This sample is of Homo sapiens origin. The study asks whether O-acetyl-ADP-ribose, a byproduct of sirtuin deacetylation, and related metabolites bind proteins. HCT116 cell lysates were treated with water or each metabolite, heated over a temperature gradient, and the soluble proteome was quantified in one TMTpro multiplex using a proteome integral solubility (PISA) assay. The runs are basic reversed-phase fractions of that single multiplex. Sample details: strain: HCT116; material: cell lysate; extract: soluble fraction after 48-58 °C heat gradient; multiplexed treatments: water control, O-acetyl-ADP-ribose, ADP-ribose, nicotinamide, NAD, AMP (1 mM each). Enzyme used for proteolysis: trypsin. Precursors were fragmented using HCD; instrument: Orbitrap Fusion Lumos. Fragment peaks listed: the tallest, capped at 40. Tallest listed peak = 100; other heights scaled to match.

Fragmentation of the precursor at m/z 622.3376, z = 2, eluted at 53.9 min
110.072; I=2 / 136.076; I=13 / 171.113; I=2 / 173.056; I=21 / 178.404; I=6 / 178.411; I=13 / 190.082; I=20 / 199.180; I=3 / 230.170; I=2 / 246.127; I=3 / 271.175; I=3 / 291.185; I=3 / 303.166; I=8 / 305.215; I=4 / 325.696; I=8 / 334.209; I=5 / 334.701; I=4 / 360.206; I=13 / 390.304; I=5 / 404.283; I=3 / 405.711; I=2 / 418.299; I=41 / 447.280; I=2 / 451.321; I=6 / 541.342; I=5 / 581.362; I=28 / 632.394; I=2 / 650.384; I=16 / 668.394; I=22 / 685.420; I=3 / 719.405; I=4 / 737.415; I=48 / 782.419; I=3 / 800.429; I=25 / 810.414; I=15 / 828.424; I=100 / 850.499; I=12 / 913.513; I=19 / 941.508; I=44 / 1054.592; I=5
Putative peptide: [TMTpro]-LYSC[Carbamidomethyl]IIGN
Certainty: 0.99
Other possibilities: n/a
Chemical formula: C49[13C]7H91N11[15N]2O16S | Share of listed intensity explained: 72% | Cleavages seen: 6 of 7
Interpreted peaks:
y_2	190.082
y_3	303.166
b_1	418.299
b_2	581.362
b_3	668.394
b_4	828.424
b_5	941.508
b_6	1054.592
y_2-NH3	173.056
b_3-H2O	650.384
b_4-H2O	810.414
a_1	390.304
a_4	800.429
a_5	913.513
internal IG	171.113
immonium Y	136.076
whole tag	305.215